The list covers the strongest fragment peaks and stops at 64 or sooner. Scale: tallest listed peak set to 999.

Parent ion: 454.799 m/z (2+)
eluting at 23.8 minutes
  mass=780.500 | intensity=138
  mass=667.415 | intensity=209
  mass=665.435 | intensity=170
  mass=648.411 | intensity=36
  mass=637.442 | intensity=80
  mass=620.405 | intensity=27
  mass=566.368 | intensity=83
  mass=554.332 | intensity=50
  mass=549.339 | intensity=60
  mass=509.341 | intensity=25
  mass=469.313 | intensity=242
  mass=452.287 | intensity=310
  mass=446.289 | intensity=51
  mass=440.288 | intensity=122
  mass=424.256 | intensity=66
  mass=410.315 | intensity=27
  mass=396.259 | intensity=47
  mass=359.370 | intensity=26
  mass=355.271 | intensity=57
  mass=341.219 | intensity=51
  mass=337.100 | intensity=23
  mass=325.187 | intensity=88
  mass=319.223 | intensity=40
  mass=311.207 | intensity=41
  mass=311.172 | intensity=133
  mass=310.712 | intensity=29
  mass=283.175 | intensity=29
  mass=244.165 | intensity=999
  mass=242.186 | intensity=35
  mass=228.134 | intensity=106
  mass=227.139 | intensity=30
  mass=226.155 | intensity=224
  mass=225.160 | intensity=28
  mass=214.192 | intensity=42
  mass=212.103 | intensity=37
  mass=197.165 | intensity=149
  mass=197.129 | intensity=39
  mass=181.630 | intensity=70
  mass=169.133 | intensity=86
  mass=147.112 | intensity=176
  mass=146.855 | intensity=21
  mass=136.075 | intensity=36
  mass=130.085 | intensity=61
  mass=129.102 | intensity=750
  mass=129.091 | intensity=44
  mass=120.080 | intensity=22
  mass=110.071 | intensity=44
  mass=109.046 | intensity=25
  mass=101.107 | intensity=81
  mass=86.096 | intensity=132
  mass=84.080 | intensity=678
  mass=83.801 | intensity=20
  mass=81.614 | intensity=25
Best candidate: KIINPVPK
Confidence in the match: 0.99
Modified residues: none
Chemical formula: C43H77N11O10
Share of listed intensity explained: 88%
Neutral mass: 907.583 Da
Order taken from the database: none
Annotated peaks:
- 244.165: y2
- 129.102: y1-H2O
- 84.080: immonium K-NH3
- 452.287: b4-NH3
- 469.313: b4
- 226.155: b4-H2O^2+
- 667.415: y6
- 147.112: y1
- 665.435: b6
- 780.500: y7
- 311.172: NPV internal
- 86.096: immonium L/I
- 440.288: y4
- 228.134: IN internal
- 325.187: INP internal
- 169.133: PV-CO internal
- 566.368: b5
- 101.107: a1
- 637.442: a6
- 424.256: INPV internal
- 130.085: y1-NH3
- 549.339: b5-NH3
- 355.271: b3
- 341.219: IIN internal
- 446.289: prec-NH3^2+
- 554.332: y5
- 214.192: a2
- 197.129: PV internal
- 212.103: NP internal
- 648.411: b6-NH3
- 242.186: b2
- 227.139: y2-NH3
- 225.160: b2-NH3

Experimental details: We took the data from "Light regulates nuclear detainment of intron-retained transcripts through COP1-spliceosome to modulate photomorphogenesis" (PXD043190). Sample organism: Arabidopsis thaliana. Conditions of this sample: genotype: DCS3 overexpression (HA tag); treatment: immunoprecipitation bait DCS3 (HA tag). Protease for the digest: trypsin. Precursors were fragmented using HCD; instrument: Orbitrap Fusion.